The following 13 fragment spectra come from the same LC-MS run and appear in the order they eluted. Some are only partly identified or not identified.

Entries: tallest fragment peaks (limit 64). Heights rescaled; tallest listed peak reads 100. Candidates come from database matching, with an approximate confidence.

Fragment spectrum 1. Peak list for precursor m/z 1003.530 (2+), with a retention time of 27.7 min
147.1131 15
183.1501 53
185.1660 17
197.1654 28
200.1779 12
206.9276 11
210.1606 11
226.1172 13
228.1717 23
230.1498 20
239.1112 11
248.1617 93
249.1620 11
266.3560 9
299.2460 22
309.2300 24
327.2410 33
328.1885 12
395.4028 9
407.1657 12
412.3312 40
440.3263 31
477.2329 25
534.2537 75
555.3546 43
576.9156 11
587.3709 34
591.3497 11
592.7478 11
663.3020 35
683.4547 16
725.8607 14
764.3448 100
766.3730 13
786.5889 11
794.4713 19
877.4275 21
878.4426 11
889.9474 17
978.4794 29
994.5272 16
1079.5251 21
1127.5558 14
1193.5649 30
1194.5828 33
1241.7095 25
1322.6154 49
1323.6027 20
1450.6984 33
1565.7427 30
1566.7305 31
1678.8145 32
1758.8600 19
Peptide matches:
* KVVIDKENTTITEGGGDTK via the M+1 peak	0.99
Annotation: 764.3448 y8 | 248.1617 y2 | 534.2537 y6 | 1322.6154 y13 | 555.3546 b5 | 412.3312 a4 | 663.3020 y7 | 1450.6984 y14 | 327.2410 b3 | 1678.8145 y16 | 440.3263 b4 | 1565.7427 y15 | 1193.5649 y12 | 978.4794 y10 | 477.2329 y5 | 1241.7095 b11 | 309.2300 b3-H2O | 228.1717 b2 | 299.2460 a3 | 1079.5251 y11 | 877.4275 y9 | 230.1498 y2-H2O | 794.4713 b7-H2O | 683.4547 b6 | 994.5272 precursor-NH3^2 | 147.1131 y1 | 725.8607 y14^2 | 328.1885 internal VID | 200.1779 a2 | 210.1606 b2-H2O

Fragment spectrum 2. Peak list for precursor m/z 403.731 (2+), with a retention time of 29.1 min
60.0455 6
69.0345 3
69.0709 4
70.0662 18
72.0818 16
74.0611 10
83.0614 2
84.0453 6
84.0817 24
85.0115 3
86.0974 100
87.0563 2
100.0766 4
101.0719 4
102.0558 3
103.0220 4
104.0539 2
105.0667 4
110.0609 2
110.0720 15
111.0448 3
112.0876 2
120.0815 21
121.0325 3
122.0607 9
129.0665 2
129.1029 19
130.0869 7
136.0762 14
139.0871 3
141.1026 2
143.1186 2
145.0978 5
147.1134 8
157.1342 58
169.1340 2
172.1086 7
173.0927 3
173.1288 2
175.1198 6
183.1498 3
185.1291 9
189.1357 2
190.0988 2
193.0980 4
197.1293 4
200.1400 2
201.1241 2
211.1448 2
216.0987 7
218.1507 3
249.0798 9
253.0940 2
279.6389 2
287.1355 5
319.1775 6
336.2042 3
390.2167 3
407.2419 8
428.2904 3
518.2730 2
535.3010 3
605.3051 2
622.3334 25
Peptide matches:
* AISQAFR(me)	0.90
Annotation: 86.0974 L/I immonium | 157.1342 a2 | 622.3334 y5 | 120.0815 F immonium | 185.1291 b2 | 407.2419 y3 | 172.1086 y1-NH3 | 216.0987 internal SQ | 84.0453 Q-NH3 immonium | 60.0455 S immonium | 319.1775 y2-NH3 | 287.1355 internal SQA | 101.0719 Q immonium | 535.3010 y4 | 390.2167 y3-NH3 | 336.2042 y2 | 173.1288 internal IS-CO | 189.1357 y1 | 518.2730 y4-NH3 | 201.1241 internal IS | 605.3051 y5-NH3

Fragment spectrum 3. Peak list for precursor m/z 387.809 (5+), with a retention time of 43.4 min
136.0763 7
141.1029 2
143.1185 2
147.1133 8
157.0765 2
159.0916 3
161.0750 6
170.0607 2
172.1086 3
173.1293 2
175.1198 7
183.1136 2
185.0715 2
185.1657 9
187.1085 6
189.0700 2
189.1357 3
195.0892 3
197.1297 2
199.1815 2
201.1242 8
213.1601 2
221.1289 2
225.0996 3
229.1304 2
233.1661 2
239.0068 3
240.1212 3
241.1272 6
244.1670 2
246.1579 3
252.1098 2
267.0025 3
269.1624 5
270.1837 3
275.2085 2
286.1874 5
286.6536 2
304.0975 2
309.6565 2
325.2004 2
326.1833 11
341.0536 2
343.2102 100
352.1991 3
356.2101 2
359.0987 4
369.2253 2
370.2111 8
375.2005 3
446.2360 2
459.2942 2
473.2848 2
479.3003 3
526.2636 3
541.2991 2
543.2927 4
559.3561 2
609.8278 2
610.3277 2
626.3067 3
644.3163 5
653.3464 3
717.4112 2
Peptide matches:
* VLGMDLSHGGHLTHGFKK via the M+1 peak	0.90
Annotation: 185.1657 a2 | 147.1133 y1 | 270.1837 b3 | 479.3003 y4 | 653.3464 y12^2 | 717.4112 y6 | 213.1601 b2 | 541.2991 y10^2 | 610.3277 y11^2 isotope | 609.8278 y11^2 | 275.2085 y2

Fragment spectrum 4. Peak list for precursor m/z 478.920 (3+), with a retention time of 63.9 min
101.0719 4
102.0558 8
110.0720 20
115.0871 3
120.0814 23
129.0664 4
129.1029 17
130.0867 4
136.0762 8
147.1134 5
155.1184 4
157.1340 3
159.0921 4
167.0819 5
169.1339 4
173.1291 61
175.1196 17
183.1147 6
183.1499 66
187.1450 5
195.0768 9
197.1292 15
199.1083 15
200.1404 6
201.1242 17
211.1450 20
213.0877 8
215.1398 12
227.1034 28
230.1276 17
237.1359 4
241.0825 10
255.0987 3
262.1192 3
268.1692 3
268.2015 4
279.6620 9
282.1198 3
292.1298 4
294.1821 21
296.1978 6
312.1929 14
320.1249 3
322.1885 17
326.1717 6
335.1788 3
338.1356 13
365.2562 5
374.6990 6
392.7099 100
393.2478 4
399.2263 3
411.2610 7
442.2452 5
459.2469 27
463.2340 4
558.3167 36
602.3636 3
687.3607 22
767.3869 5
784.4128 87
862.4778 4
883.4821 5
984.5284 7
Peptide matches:
* EE(-h2o)PLTVPEVHFR	0.45
* E(-h2o)EPLTVPEVHFR	0.45
Annotation, taking the likeliest candidate: 392.7099 y6^2 | 784.4128 y6 | 183.1499 internal PL-CO | 173.1291 internal TV-CO | 558.3167 y4 | 227.1034 internal PE | 459.2469 y3 | 120.0814 F immonium | 687.3607 y5 | 294.1821 internal PLT-H2O | 211.1450 internal PL | 110.0720 H immonium | 175.1196 y1 | 230.1276 y3^2 | 322.1885 y2 | 201.1242 internal TV | 199.1083 internal PE-CO | 197.1292 internal VP | 312.1929 internal PLT | 338.1356 b3 | 215.1398 internal LT | 241.0825 b2 | 279.6620 y4^2 | 213.0877 a2 | 102.0558 a1 | 984.5284 y8 | 411.2610 internal PLTV | 326.1717 internal VPE | 183.1147 internal TV-H2O | 187.1450 internal LT-CO | 883.4821 y7 | 442.2452 y7^2 | 767.3869 y6-NH3 | 169.1339 internal VP-CO | 237.1359 internal VH | 463.2340 internal PEVH | 335.1788 y5-H2O^2 | 320.1249 b3-H2O

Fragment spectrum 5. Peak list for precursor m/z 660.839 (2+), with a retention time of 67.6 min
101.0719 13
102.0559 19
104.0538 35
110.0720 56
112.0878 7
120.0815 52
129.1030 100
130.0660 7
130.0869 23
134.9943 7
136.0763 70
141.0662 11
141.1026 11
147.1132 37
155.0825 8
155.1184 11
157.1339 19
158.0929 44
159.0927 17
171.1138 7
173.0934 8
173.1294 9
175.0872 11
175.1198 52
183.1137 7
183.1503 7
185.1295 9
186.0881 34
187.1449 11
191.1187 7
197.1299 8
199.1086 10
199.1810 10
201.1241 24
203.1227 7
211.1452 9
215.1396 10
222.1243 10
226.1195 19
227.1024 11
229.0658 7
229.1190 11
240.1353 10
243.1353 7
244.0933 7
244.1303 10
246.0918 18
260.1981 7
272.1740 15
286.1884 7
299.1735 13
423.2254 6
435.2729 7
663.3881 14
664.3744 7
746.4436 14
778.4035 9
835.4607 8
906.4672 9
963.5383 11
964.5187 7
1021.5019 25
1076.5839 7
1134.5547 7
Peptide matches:
* NAIDQDVEFIR via the M+1 peak	0.99
Annotation: 120.0815 F immonium | 175.1198 y1 | 158.0929 a2 | 186.0881 b2 | 1021.5019 y8 | 102.0559 E immonium | 663.3881 y5 | 299.1735 b3 | 101.0719 Q immonium | 906.4672 y7 | 778.4035 y6 | 435.2729 y3 | 112.0878 R-NH3 immonium

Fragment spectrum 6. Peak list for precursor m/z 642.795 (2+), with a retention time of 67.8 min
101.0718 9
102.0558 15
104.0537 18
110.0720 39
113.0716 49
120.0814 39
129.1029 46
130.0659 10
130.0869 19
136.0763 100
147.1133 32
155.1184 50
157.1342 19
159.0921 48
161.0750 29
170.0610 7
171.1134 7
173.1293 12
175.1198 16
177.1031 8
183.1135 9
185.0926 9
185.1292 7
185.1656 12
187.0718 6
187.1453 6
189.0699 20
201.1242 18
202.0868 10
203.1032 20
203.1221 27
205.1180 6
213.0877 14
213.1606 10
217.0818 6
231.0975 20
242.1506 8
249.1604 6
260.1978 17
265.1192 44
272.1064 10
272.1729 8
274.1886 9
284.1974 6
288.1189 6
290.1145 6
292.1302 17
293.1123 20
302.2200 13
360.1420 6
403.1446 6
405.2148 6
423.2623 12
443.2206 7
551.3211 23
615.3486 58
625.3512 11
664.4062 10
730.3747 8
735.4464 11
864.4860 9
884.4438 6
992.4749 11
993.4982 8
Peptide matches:
* YEFDDPSE(me)IR	0.25
Annotation: 136.0763 Y immonium | 615.3486 y5 | 265.1192 a2 | 120.0814 F immonium | 293.1123 b2 | 175.1198 y1 | 102.0558 E immonium | 992.4749 y8 | 730.3747 y6

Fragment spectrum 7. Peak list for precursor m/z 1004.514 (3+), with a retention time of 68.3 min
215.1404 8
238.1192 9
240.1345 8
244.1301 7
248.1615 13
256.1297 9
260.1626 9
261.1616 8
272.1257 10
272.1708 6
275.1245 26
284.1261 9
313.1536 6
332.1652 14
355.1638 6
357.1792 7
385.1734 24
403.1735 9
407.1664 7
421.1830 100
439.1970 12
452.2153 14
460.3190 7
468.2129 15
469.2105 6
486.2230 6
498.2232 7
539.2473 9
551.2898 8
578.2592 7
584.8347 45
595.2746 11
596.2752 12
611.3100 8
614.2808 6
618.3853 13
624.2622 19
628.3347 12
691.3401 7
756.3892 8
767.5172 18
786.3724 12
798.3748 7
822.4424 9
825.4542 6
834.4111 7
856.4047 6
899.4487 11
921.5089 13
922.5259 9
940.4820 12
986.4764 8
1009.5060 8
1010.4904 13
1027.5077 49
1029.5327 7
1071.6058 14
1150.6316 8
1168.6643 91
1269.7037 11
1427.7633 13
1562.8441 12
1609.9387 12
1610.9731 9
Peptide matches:
* DGVQKEELQPSAETAGTTPPQEVGTLVTK via the M+1 peak	0.90
Annotation: 1168.6643 y11 | 1027.5077 b9 | 584.8347 y11^2 | 385.1734 b7-NH3^2 | 1071.6058 y10 | 452.2153 internal PPQE | 1010.4904 b9-NH3 | 618.3853 y6 | 248.1615 y2 | 1427.7633 y14 | 786.3724 b7 | 899.4487 b8 | 1269.7037 y12 | 272.1257 b3 | 256.1297 b5-NH3^2 | 215.1404 internal TL | 1009.5060 b9-H2O | 357.1792 internal QEV | 244.1301 a3 | 460.3190 y4 | 313.1536 internal QPS | 486.2230 internal PSAET | 355.1638 internal PQE

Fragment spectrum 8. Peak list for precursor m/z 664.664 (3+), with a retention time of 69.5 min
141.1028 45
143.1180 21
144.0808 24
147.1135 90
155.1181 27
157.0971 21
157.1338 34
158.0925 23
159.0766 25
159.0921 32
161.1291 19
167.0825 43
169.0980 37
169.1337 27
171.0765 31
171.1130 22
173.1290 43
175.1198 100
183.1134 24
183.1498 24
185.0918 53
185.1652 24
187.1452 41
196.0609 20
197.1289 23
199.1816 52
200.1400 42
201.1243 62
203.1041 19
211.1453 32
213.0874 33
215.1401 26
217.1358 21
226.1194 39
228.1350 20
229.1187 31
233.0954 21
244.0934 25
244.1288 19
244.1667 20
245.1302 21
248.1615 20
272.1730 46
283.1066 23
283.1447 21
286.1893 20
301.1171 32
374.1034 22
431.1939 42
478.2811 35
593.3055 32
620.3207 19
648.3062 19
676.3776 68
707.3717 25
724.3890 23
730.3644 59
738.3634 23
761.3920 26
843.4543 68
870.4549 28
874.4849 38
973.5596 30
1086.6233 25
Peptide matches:
* ISTEM(ox)PAFDIGHPLMSTK via the M+1 peak	0.75
Annotation: 147.1135 y1 | 676.3776 y6 | 201.1243 b2 | 173.1290 a2 | 870.4549 y8 | 707.3717 y13^2 | 183.1134 b2-H2O | 248.1615 y2

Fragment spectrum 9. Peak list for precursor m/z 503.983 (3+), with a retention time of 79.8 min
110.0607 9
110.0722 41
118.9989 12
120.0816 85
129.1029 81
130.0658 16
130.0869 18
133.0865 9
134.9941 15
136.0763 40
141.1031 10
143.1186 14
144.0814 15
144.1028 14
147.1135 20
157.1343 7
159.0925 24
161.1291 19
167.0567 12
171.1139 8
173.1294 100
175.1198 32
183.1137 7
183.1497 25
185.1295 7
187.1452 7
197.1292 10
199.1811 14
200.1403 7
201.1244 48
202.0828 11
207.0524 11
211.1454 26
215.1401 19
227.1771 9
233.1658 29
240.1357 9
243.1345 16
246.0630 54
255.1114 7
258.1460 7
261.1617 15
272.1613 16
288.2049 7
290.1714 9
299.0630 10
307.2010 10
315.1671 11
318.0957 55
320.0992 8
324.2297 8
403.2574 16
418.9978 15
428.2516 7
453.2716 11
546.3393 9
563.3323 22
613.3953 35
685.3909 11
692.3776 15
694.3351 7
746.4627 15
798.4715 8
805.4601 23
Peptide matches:
* ISNIKELVPLLE(me)K	0.85
Annotation: 173.1294 a2 | 129.1029 y1-H2O | 201.1244 b2 | 613.3953 y5 | 147.1135 y1 | 130.0869 y1-NH3 | 272.1613 y2-H2O | 403.2574 y3 | 685.3909 b6 | 315.1671 b3 | 307.2010 y5^2 | 290.1714 y2 | 798.4715 b7 | 324.2297 internal PLL | 428.2516 b4 | 183.1137 b2-H2O

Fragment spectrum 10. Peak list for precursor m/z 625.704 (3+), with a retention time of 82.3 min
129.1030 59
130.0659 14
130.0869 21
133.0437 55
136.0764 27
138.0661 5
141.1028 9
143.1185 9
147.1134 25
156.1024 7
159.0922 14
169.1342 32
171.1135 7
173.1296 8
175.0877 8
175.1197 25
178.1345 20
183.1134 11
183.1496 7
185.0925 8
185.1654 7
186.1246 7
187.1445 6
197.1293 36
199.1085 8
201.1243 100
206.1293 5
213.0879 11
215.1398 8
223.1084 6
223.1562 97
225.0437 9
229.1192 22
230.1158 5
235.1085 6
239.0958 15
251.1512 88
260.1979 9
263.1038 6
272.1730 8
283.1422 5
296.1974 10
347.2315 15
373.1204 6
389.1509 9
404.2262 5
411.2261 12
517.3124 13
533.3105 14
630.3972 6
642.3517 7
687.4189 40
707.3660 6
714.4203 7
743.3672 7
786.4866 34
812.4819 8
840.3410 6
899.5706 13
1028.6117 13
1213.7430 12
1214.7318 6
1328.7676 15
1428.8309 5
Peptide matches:
* HLPVVN(deam)GKEIVGILTQR via the M+1 peak	0.90
Annotation: 223.1562 a2 | 251.1512 b2 | 687.4189 y6 | 786.4866 y7 | 175.1197 y1 | 1328.7676 y12 | 1028.6117 y9 | 517.3124 y4 | 899.5706 y8 | 1213.7430 y11 | 411.2261 internal PVVN(deam) | 296.1974 internal PVV | 812.4819 y15^2 | 714.4203 y13^2 | 630.3972 y5 | 404.2262 y3

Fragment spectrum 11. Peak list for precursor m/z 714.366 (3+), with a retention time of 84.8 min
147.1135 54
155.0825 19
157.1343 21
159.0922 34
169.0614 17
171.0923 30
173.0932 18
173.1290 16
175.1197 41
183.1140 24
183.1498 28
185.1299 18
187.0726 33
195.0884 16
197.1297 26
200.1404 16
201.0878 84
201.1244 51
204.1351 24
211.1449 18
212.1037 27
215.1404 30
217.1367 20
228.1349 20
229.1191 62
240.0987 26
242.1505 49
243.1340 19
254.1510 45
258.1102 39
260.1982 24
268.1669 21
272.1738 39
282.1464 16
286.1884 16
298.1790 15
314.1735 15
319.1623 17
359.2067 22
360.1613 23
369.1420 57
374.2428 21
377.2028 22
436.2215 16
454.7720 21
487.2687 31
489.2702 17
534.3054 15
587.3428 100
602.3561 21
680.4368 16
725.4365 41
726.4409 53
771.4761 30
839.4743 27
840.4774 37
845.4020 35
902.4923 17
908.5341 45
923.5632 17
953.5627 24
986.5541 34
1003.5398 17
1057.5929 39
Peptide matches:
* EGAELAEFDNGVHGLNINIK via the M+1 peak	0.90
Annotation: 369.1420 b4-H2O | 147.1135 y1 | 908.5341 y8 | 258.1102 b3 | 187.0726 b2 | 771.4761 y7 | 240.0987 b3-H2O | 260.1982 y2 | 374.2428 y3 | 454.7720 y8^2 | 169.0614 b2-H2O

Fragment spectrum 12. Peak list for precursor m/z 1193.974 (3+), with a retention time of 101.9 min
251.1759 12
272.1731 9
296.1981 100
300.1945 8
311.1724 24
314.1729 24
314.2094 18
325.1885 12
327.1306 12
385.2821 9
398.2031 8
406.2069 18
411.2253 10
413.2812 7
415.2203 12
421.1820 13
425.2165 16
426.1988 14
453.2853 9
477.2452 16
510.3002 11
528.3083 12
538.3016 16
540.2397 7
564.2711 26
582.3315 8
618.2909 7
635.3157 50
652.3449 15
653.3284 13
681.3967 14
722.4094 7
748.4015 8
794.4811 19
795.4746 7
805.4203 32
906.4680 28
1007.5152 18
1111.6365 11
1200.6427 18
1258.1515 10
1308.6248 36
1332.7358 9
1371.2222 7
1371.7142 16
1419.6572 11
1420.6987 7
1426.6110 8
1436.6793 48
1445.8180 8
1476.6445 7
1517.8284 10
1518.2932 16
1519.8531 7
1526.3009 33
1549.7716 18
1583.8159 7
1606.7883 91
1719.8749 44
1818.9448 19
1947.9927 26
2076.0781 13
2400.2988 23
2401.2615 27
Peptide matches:
* ITVVDPNVNLNPNLKEVIGLQ(-nh3)DGFTTGLASAGSSR	0.25
* ITVVDPNVNLNPN(-nh3)LKEVIGLQDGFTTGLASAGSSR	0.10
Annotation, taking the likeliest candidate: 296.1981 b3-H2O | 635.3157 y7 | 1308.6248 y14-H2O | 805.4203 y9 | 906.4680 y10 | 2401.2615 y24 | 564.2711 y6 | 311.1724 internal PNV | 314.1729 internal VVD | 314.2094 b3 | 406.2069 y4 | 1007.5152 y11 | 1371.7142 y27^2 | 477.2452 y5 | 1518.2932 y30-NH3^2 | 425.2165 internal PNVN | 538.3016 internal PNVNL | 652.3449 internal PNVNLN | 426.1988 internal VDPN | 681.3967 internal PNLKEV | 528.3083 b5 | 327.1306 internal DPN | 415.2203 internal TVVD | 325.1885 internal LNP | 1419.6572 y15-H2O | 510.3002 b5-H2O | 411.2253 internal VVDP | 1258.1515 y25^2 | 453.2853 internal PNLK | 385.2821 a4 | 748.4015 y8 | 582.3315 internal PNLKE | 300.1945 internal TVV | 618.2909 y7-NH3 | 413.2812 b4

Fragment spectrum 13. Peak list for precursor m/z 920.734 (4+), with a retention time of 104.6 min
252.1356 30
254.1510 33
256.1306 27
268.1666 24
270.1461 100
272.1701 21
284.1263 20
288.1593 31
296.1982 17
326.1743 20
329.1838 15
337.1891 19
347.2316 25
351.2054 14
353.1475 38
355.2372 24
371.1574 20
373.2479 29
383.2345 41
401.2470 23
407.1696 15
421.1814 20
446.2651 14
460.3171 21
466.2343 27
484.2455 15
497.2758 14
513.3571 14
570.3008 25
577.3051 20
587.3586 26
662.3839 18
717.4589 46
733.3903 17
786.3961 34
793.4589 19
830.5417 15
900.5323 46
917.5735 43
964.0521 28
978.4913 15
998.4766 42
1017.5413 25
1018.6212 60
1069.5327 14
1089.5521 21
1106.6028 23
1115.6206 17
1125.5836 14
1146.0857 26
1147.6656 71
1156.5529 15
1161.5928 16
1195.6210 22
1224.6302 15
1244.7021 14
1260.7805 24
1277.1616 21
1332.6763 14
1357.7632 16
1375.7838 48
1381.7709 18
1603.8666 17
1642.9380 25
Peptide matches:
* LSSLIDPASIQYVIANHVEMDHSGSLPLIMDIAK via the M+2 peak	0.85
Annotation: 270.1461 b3-H2O | 900.5323 y8 | 383.2345 b4-H2O | 288.1593 b3 | 373.2479 a4 | 256.1306 internal PAS | 1146.0857 y21^2 | 1017.5413 b19-NH3^2 | 570.3008 internal PLIMD | 401.2470 b4 | 1195.6210 y22^2 | 1089.5521 y20^2 | 1277.1616 y23^2 | 577.3051 y5 | 326.1743 internal IDP | 371.1574 internal DPAS | 284.1263 internal DPA | 337.1891 y6-NH3^2 | 1381.7709 y13 | 329.1838 internal SIQ | 446.2651 y4 | 1332.6763 y24-NH3^2 | 497.2758 internal PASIQ | 1244.7021 y12

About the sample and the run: The study covers Candidatus Kuenenia stuttgartensis and Candidatus Brocadia sapporoensis. Sample conditions: material: enrichment culture biomass. The peptides result from digestion with trypsin. Setup: Q Exactive, HCD.